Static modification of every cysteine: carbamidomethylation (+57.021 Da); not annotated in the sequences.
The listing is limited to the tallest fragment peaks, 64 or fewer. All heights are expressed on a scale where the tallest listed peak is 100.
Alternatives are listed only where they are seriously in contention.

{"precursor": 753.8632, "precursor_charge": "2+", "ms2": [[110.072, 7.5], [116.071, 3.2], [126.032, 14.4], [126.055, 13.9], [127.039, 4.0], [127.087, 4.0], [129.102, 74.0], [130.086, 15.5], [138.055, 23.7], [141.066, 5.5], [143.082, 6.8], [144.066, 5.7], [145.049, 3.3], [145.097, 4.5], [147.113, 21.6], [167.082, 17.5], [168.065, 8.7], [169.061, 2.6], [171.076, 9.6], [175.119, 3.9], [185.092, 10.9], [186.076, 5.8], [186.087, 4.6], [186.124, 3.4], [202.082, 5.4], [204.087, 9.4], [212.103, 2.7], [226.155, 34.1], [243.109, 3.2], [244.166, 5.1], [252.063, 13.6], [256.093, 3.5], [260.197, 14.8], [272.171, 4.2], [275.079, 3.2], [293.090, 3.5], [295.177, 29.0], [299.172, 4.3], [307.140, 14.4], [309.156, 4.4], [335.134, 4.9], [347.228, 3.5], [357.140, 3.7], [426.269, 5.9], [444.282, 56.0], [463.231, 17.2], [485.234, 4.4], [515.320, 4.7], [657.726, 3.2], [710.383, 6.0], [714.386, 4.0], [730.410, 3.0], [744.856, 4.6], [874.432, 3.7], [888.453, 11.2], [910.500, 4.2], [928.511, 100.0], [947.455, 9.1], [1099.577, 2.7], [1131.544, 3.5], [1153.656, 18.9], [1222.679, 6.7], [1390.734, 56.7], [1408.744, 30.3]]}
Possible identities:
#1 EGS[Phospho]PKPTQSAPSIK: 0.99
PTMs: phosphorylation on S3 | Molecular formula: C61H104N17O25P | Monoisotopic mass: 1505.7127 Da | Protein match: EF-hand domain-containing protein (A0A913XU51) | Organism: Exaiptasia diaphana | Measured neutral mass: 1505.712 Da | Order taken from the database: E1-S3, P4-K5, P6-T7, Q8-S9
Ion assignments: 928.511 [y9], 129.102 [y1-H2O], 444.282 [y4], 147.113 [y1], 1153.656 [y11], 130.086 [y1-NH3], 260.197 [y2], 1222.679 [y12-H3PO4], 426.269 [y4-H2O], 515.320 [y5], 744.856 [precursor-H2O++], 485.234 [internal-PTQSA], 910.500 [y9-H2O], 256.093 [b3-H3PO4], 347.228 [y3], 730.410 [y7], 169.061 [b2-H2O]

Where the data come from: organism=Exaiptasia diaphana. The sample: material: whole anemones; extract: TiO2 phosphopeptide enrichment after high pH fractionation. The digestion used trypsin. Processing: isotope clusters collapsed and converted to charge 1; other peaks left as measured.